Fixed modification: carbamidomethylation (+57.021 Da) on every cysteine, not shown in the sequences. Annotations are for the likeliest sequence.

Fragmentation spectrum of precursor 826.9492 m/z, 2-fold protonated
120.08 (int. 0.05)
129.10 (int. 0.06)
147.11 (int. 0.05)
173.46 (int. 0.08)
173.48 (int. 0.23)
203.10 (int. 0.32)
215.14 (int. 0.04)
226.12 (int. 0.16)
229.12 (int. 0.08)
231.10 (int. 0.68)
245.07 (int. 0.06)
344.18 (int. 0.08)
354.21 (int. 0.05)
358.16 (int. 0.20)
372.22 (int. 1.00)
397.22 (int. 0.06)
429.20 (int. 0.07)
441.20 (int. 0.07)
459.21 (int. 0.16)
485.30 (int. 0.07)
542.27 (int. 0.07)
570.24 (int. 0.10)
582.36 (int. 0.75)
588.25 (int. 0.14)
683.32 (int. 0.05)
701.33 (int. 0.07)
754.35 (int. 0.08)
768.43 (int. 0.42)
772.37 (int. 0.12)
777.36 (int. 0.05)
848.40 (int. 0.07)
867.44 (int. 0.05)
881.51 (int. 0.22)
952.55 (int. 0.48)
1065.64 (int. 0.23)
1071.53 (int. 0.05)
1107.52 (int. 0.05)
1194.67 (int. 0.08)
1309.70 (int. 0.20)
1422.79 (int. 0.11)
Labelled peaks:
129.10,y1-H2O+
147.11,y1+
203.10,a2+
226.12,int. PQ
229.12,int. LD
231.10,b2+
245.07,int. DE
344.18,b3+
354.21,y3-H2O+
358.16,int. ELD
372.22,y3+
397.22,int. LWP
429.20,int. DEIA
441.20,b4-H2O+
459.21,b4+
485.30,y4+
570.24,b5-H2O+
582.36,y5+
588.25,b5+
683.32,b6-H2O+
701.33,b6+
754.35,b7-H2O+
768.43,y6+
772.37,b7+
867.44,b8-H2O+
881.51,y7+
952.55,y8+
1065.64,y9+
1071.53,b9+
1194.67,y10+
1309.70,y11+
1422.79,y12+
Shortlist:
1) TELDEIALWPLPQK [secure, 99%]
Mods: none
Elemental formula: C77H121N17O23
Matched intensity: 91%
Cleavage: one end was not made by the enzyme
Order taken from the database: T1-E2, P12-Q13

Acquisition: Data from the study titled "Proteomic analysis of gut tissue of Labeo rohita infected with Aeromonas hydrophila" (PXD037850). Organism of origin: Labeo rohita. Sample details: material: intestine tissue; treatment: vehicle (PBS injection); time: 48 hours post infection. Digest: trypsin. Fragmentation by HCD; spectra measured on Orbitrap Fusion.